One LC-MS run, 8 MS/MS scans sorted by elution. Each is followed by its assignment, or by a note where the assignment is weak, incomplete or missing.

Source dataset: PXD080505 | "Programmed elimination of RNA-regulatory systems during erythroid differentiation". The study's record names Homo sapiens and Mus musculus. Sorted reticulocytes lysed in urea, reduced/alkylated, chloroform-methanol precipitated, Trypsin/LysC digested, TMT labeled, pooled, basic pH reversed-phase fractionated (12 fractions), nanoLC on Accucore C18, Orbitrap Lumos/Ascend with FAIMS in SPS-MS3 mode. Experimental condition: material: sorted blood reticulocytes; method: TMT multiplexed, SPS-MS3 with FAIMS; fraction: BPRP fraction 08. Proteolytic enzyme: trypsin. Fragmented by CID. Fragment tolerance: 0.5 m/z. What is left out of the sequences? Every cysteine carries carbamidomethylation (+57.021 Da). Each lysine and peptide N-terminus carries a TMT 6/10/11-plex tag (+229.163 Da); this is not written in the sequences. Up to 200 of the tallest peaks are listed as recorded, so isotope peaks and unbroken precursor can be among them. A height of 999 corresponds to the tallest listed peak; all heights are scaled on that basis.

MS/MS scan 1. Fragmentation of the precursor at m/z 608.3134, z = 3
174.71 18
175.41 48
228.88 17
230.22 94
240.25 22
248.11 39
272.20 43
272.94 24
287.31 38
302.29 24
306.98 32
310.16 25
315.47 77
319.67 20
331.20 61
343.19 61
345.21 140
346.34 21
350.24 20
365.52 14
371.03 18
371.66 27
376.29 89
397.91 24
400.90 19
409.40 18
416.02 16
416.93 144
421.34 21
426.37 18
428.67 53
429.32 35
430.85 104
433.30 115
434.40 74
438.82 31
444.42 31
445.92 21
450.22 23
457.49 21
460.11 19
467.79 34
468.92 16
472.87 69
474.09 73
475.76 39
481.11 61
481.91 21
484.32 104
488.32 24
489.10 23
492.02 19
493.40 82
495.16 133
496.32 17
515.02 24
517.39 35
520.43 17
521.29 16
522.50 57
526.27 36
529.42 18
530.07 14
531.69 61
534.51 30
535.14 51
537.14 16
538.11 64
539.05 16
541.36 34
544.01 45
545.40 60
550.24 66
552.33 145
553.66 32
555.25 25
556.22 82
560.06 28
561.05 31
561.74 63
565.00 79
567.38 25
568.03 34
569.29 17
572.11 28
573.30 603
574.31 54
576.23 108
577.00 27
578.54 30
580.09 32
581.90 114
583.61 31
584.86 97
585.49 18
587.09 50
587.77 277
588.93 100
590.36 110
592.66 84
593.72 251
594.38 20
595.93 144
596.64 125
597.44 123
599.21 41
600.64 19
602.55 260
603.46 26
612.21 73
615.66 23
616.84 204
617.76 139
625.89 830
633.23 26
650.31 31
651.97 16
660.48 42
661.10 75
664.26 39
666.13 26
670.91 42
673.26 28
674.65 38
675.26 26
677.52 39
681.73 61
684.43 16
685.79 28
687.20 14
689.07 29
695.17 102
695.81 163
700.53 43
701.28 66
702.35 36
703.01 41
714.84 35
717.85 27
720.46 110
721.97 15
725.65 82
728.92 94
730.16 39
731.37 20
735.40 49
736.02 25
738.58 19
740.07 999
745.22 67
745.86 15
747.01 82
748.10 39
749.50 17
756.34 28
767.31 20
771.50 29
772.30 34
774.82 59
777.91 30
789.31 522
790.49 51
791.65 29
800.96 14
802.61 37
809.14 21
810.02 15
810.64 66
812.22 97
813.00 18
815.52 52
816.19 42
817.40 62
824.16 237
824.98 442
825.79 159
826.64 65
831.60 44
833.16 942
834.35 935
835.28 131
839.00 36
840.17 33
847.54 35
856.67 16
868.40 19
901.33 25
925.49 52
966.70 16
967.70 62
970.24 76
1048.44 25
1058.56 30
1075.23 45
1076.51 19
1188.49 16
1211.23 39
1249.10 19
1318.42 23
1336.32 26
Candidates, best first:
#1 TLEQHENFVEVAR plus a sodium ion in place of a proton (+21.982 Da), site not determined (confidence 90%)
Precursor neutral mass: 1821.918 Da
Peak identities: b1 331.20 | y3 345.21 | y8-H2O²⁺ 484.32 | y8²⁺ 493.40 | b6²⁺ 495.16 | b7²⁺ 552.33 | y5-NH3 or b3-NH3 556.22 | y5 or b3 573.30 | parent-H2O³⁺ 602.55 | b8-H2O²⁺ or y10-H2O²⁺ 616.84 | y10²⁺ or b8²⁺ 625.89 | b4 701.28 | b4 M+1 702.35 | y6 720.46 | b10²⁺ 740.07 | y12²⁺ 747.01 | b11²⁺ 789.31 | b12²⁺ 824.98

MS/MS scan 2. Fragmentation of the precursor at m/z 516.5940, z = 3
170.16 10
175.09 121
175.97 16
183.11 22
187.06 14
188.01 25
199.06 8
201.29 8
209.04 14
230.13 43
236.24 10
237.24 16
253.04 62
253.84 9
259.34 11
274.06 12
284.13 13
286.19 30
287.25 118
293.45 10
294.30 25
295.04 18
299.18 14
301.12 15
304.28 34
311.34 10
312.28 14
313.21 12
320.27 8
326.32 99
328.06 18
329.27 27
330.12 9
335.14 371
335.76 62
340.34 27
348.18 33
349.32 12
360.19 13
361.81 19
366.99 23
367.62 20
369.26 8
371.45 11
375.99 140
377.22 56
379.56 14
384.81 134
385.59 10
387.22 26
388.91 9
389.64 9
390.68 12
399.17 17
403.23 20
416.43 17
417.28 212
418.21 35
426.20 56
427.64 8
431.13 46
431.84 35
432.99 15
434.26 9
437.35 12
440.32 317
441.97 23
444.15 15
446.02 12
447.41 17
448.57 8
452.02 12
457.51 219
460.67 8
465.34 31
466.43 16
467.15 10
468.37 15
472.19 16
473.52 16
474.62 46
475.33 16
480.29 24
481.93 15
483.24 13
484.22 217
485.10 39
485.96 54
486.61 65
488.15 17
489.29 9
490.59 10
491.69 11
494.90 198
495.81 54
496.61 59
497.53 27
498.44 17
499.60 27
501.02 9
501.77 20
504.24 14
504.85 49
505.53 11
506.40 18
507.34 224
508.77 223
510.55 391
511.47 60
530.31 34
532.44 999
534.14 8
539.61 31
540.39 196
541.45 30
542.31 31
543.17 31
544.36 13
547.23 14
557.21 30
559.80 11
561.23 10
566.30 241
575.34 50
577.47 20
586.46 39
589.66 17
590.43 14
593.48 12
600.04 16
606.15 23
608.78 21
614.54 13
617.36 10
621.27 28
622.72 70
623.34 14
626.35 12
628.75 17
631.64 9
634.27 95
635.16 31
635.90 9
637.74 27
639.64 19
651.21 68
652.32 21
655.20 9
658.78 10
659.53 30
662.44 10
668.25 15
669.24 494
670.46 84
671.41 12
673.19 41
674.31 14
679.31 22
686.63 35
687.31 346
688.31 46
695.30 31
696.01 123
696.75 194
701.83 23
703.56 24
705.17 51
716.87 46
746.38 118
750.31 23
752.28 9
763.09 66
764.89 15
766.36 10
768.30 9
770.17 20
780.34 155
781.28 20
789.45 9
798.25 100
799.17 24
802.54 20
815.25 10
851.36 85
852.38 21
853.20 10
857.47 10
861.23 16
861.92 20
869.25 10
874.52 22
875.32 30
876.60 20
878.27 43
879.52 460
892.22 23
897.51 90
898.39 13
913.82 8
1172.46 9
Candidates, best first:
#1 FYE(-18.01)EVHDLER (confidence 90%)
Chemical formula: C68[13C]4H103N16[15N]O21
Calculated monoisotopic mass: 1546.7619 Da
Backbone bonds with an ion: 8 of 9
Precursor neutral mass: 1546.760 Da
Peak identities: y1 175.09 | y2-H2O 286.19 | y2-NH3 287.25 | y2 304.28 | y5-H2O²⁺ or b3²⁺ 326.32 | y5²⁺ 335.14 | y6-H2O²⁺ 375.99 | y6²⁺ 384.81 | y3 417.28 | y3 M+1 418.21 | b5²⁺ 440.32 | b6²⁺ 508.77 | parent-H2O³⁺ 510.55 | y4 532.44 | b2 540.39 | b2 M+1 541.45 | b7²⁺ 566.30 | y5 669.24 | b9²⁺ 687.31 | b4 780.34 | b4 M+1 781.28 | b5 879.52 | y7 897.51 | y7 M+1 898.39

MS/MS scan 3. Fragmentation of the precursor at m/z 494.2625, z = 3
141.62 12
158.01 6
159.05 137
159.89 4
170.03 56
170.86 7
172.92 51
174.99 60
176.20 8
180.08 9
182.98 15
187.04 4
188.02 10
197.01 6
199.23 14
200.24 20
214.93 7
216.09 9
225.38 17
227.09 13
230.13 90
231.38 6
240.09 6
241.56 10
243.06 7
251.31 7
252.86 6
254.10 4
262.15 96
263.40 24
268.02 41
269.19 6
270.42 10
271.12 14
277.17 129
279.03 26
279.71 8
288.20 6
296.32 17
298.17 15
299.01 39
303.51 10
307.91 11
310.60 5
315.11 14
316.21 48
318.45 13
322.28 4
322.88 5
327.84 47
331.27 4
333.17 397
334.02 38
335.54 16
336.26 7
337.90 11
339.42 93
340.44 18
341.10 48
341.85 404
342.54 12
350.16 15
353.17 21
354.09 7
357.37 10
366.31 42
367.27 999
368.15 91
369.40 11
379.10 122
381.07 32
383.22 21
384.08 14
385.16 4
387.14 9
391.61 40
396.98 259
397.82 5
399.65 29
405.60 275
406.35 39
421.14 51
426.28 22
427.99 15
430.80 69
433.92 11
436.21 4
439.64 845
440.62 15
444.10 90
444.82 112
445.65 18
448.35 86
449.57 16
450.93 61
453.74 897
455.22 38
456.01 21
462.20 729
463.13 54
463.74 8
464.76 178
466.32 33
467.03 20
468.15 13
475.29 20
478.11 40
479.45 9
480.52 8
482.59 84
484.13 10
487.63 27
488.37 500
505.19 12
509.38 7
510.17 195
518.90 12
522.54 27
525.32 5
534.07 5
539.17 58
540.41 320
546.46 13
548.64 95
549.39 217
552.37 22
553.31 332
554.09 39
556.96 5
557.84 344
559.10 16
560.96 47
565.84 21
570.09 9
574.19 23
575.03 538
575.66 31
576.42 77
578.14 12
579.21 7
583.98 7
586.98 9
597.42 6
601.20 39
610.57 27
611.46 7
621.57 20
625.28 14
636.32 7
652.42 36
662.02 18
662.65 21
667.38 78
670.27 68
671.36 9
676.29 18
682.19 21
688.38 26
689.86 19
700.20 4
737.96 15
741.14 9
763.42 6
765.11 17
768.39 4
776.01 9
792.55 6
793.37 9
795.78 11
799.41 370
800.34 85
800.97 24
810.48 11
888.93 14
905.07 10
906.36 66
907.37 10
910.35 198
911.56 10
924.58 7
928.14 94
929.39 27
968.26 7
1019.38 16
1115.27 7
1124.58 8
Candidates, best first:
#1 HWEQ(-17.03)LLEASR (confidence 75%)
#2 another sequence or form (confidence 25%)
Precursor neutral mass: 1479.766 Da
Peak identities: immonium W 159.05 | y2 262.15 | b2²⁺ 277.17 | y3 333.17 | b3²⁺ 341.85 | b1 367.27 | b1 M+1 368.15 | y4-H2O 444.10 | b5-H2O²⁺ 444.82 | b5²⁺ 453.74 | y4 462.20 | y4 M+1 463.13 | y8²⁺ 464.76 | parent-H2O³⁺ 488.37 | b6²⁺ 510.17 | b2 553.31 | y9²⁺ 557.84 | b7²⁺ 575.03 | y6 688.38 | y7 799.41 | y7 M+1 800.34 | b5 906.36 | b5 M+1 907.37

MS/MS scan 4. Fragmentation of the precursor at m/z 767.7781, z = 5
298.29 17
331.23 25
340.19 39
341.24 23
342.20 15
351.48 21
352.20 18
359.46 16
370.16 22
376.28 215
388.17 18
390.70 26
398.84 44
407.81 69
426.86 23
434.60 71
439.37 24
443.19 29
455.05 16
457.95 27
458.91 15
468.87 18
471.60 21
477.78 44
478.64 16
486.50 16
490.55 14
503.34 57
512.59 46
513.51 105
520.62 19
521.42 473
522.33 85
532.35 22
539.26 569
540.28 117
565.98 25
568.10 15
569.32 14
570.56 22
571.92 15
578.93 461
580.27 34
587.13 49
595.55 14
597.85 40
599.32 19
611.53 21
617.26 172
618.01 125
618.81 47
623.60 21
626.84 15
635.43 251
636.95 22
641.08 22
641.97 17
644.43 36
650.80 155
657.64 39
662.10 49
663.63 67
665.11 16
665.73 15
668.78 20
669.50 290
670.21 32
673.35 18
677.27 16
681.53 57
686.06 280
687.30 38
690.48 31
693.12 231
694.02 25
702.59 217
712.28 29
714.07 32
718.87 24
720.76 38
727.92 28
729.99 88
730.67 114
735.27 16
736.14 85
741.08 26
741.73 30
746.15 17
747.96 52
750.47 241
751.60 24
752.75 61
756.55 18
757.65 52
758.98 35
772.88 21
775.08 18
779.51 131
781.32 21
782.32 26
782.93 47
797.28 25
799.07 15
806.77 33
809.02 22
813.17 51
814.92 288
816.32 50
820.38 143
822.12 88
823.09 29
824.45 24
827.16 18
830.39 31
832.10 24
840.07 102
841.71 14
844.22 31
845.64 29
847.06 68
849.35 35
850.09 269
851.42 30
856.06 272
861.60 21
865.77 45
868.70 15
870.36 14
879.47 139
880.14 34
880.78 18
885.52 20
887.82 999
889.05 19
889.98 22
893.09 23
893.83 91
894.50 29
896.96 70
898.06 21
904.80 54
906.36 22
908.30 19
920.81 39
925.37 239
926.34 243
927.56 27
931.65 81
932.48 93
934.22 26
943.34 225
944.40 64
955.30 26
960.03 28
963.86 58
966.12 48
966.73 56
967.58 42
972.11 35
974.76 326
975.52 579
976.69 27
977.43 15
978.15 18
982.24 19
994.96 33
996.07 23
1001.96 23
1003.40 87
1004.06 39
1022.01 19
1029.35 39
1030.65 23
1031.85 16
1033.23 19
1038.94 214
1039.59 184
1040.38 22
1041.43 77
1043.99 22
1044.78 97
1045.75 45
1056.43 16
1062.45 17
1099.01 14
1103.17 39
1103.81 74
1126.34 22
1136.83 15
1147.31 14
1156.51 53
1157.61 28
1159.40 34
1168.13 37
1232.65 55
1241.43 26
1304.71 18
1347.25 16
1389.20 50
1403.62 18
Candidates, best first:
#1 QLNQTASAPNHTADNGVGAEEETLDPNQYYK with an M+1 precursor (confidence 98%)
Chemical formula: C158[13C]8H255N43[15N]2O59
Calculated monoisotopic mass: 3832.8546 Da
Backbone bonds with an ion: 11 of 30
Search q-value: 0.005
Protein match: Lysine--tRNA ligase (Kars1, Q99MN1)
Protein's organism: Mus musculus
Precursor neutral mass: 3833.854 Da (M+1 peak)
Peak identities: y1 376.28 | y2-H2O or y6²⁺ 521.42 | y2 539.26 | y2 M+1 540.28 | y7²⁺ 578.93 | y8²⁺ 635.43 | y9²⁺ 686.06 | y3 702.59 | y10²⁺ 750.47 | b14²⁺ 840.07 | y12²⁺ 879.47 | b16²⁺ or y23-H2O³⁺ 925.37 | b17²⁺ 974.76 | b18²⁺ 1003.40 | b19²⁺ 1038.94

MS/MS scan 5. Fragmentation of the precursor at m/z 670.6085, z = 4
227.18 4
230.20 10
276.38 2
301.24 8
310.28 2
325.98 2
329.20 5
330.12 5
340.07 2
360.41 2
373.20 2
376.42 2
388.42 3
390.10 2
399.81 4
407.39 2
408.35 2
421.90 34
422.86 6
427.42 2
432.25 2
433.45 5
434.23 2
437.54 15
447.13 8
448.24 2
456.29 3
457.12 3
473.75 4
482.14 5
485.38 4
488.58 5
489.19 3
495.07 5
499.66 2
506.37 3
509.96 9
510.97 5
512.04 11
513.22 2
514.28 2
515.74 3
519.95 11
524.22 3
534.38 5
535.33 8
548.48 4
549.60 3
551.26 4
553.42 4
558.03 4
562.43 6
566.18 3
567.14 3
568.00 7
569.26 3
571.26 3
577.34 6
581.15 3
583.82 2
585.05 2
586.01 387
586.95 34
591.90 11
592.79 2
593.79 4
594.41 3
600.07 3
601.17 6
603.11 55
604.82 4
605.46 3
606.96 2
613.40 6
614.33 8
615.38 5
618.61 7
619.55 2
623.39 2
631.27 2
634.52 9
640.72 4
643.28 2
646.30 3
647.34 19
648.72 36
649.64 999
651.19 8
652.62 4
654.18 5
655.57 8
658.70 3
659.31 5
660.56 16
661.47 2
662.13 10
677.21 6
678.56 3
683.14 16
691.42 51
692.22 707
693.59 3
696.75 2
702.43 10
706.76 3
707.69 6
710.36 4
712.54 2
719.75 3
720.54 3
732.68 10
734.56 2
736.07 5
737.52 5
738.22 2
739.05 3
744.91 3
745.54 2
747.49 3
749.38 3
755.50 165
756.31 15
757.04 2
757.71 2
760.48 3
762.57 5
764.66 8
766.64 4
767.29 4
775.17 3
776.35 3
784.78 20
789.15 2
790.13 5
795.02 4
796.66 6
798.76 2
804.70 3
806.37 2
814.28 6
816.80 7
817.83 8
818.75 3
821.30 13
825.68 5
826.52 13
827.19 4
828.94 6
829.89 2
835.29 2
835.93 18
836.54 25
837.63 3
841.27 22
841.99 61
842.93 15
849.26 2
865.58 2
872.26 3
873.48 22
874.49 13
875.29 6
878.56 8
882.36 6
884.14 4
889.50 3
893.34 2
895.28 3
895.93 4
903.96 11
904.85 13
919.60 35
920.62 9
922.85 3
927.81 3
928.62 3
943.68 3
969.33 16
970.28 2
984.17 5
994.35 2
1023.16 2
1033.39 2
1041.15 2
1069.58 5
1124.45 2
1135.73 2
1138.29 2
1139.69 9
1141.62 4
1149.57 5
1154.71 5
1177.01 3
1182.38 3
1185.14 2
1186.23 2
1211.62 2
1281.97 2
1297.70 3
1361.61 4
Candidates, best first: not identified
Precursor neutral mass: 2678.405 Da

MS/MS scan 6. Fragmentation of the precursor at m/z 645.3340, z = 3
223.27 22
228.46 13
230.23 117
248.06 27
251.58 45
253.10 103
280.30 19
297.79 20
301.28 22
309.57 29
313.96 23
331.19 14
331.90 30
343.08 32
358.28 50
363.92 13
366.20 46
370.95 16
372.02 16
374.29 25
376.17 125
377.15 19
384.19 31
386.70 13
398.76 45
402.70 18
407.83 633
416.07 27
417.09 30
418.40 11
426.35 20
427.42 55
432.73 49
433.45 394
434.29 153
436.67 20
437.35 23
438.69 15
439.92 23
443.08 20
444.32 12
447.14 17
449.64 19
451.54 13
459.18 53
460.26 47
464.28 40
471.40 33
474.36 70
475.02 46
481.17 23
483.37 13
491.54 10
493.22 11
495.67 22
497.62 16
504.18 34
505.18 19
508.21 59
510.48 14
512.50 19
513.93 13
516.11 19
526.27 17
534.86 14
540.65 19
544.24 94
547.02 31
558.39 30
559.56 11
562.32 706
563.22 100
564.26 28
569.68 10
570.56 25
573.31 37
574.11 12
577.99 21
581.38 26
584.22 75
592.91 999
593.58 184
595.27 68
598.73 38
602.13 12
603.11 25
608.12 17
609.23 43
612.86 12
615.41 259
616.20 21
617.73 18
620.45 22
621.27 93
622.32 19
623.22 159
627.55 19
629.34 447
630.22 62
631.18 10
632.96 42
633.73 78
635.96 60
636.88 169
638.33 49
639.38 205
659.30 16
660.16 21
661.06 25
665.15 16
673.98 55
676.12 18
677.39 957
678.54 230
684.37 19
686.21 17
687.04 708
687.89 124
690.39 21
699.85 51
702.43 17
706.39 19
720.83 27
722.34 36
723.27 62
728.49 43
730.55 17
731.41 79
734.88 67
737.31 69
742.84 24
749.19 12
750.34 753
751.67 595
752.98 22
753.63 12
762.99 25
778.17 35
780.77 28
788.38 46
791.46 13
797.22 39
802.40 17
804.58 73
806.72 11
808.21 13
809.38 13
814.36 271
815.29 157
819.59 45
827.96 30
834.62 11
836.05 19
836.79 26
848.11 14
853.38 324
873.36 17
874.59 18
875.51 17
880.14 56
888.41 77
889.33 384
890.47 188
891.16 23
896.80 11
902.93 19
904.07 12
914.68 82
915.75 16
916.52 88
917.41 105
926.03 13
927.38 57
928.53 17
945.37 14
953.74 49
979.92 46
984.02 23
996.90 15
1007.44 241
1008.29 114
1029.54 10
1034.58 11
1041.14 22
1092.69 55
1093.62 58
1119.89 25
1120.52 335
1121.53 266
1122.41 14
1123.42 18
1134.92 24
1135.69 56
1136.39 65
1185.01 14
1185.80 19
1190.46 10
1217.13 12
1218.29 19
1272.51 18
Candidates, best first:
#1 PFFEPCLHDEGK (confidence 99%)
Chemical formula: C83[13C]8H134N18[15N]2O24S
Calculated monoisotopic mass: 1932.9810 Da
Backbone bonds with an ion: 8 of 11
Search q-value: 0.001
Protein match: Erythroid membrane-associated protein (Ermap, Q9JLN5)
Protein's organism: Mus musculus
Precursor neutral mass: 1932.980 Da
Peak identities: y1 376.17 | y1 M+1 377.15 | y5²⁺ 407.83 | y2 433.45 | y2 M+1 434.29 | y7²⁺ or y3-H2O 544.24 | y3 562.32 | y3 M+1 563.22 | y8²⁺ 592.91 | b3 621.27 | b3 M+1 622.32 | b8²⁺ 629.34 | parent-H2O³⁺ 639.38 | y4 677.39 | y4 M+1 678.54 | b9²⁺ 687.04 | b4 750.34 | b10²⁺ 751.67 | y5 814.36 | y5 M+1 815.29 | y6 927.38 | y6 M+1 928.53 | b6 1007.44 | b6 M+1 1008.29 | b7 1120.52 | b7 M+1 1121.53

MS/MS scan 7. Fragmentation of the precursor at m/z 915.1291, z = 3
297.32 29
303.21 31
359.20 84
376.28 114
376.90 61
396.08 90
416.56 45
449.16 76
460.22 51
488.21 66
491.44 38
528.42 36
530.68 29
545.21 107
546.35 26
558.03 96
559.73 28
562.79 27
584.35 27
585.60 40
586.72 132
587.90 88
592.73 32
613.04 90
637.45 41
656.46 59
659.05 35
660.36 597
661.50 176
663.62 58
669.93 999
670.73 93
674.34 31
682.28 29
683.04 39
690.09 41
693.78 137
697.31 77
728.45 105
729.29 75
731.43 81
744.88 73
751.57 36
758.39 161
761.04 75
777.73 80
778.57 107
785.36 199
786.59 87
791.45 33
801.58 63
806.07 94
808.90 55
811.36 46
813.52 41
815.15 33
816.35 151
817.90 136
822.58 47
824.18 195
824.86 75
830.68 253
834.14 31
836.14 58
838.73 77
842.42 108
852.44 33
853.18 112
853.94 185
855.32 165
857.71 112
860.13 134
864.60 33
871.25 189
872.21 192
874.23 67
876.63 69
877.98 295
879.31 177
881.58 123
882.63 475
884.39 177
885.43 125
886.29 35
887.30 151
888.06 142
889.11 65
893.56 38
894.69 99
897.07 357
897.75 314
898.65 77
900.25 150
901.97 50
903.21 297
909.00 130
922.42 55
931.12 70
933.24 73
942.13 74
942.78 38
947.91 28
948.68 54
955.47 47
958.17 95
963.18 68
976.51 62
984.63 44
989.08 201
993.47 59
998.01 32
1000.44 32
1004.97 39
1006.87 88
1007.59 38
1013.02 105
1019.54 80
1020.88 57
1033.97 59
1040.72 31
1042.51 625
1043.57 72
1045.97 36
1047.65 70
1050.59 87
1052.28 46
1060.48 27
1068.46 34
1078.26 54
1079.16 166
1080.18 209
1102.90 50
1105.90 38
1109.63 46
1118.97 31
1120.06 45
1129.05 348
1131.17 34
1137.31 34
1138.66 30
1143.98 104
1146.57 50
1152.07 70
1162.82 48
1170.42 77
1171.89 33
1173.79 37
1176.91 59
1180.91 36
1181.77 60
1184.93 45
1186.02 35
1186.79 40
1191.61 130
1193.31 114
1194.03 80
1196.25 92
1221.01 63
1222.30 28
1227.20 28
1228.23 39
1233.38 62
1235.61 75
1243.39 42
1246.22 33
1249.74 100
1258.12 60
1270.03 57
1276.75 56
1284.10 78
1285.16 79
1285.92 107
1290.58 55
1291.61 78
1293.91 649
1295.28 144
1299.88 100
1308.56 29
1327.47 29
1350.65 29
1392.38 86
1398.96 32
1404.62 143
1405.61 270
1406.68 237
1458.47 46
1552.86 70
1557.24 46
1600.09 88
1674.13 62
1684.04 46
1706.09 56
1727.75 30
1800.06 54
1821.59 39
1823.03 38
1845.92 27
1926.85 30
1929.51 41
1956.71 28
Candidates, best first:
#1 EEGDAEEAMVDNWRPAQPLK (confidence 99%)
Chemical formula: C113[13C]8H189N29[15N]2O39S
Calculated monoisotopic mass: 2742.3689 Da
Backbone bonds with an ion: 14 of 19
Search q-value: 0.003
Protein match: Carbonic anhydrase 2 (Ca2, P00920)
Protein's organism: Mus musculus
Precursor neutral mass: 2742.365 Da
Peak identities: b1 359.20 | y1 376.28 | a2 460.22 | b2 488.21 | b3 545.21 | b3 M+1 546.35 | y8²⁺ 613.04 | b4 660.36 | b4 M+1 661.50 | y9²⁺ 669.93 | b5 731.43 | y5 785.36 | b6-H2O or y12²⁺ 842.42 | y13²⁺ 877.98 | y6 882.63 | y16²⁺ 1042.51 | b8 1060.48 | y18²⁺ 1129.05 | b9 1191.61 | y19²⁺ 1193.31 | b10 1290.58 | b11 1405.61 | b11 M+1 1406.68 | y11 1552.86 | y12 1684.04

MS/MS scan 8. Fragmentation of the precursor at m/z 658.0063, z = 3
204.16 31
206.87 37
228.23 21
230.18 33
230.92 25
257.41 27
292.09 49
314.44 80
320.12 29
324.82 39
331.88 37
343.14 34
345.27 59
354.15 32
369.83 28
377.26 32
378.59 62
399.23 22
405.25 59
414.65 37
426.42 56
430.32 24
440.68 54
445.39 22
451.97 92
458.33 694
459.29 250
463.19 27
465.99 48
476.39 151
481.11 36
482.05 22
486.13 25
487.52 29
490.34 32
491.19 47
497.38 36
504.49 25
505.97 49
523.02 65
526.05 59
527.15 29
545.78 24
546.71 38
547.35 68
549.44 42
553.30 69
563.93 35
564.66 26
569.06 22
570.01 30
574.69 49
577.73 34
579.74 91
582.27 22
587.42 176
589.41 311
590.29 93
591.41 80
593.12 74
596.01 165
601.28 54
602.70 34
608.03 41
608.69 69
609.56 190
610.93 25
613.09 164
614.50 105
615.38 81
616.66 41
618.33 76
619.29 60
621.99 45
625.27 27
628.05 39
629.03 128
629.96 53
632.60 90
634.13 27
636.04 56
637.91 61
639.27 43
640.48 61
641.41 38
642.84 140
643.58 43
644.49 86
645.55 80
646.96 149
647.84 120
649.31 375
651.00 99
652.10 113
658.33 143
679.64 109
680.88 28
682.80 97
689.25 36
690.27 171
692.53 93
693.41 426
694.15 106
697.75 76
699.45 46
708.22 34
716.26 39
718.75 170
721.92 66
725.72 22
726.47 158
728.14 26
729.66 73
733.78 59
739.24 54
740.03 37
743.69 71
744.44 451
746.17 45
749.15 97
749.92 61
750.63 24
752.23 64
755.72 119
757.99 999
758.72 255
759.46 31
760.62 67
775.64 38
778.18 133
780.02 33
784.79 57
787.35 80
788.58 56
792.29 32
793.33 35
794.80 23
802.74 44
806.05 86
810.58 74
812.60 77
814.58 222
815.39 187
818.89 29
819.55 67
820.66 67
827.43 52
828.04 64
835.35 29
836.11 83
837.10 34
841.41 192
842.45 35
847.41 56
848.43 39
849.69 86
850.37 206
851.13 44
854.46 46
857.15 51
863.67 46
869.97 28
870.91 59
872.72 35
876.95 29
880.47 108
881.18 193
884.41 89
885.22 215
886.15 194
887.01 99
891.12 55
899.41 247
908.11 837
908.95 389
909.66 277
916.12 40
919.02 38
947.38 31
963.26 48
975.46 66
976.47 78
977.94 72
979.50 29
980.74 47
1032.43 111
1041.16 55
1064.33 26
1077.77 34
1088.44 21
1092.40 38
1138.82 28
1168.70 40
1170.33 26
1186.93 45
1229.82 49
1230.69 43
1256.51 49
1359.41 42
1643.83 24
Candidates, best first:
#1 DMLYQVLAAEEPSVR + a sodium ion in place of a proton (+21.982 Da) (site open) (confidence 40%)
#2 another sequence or form (confidence 60%)
Precursor neutral mass: 1970.997 Da
Peak identities: b1 345.27 | y4 458.33 | y4 M+1 459.29 | b2 476.39 | y5 587.42 | b3 589.41 | b3 M+1 590.29 | parent-H2O³⁺ 652.10 | y12²⁺ 692.53 | b10²⁺ 693.41 | y13²⁺ or b11-H2O²⁺ 749.15 | b11²⁺ 757.99 | y14²⁺ 814.58 | b13²⁺ 850.37 | y8 or b5 880.47 | b14²⁺ 899.41 | b6 979.50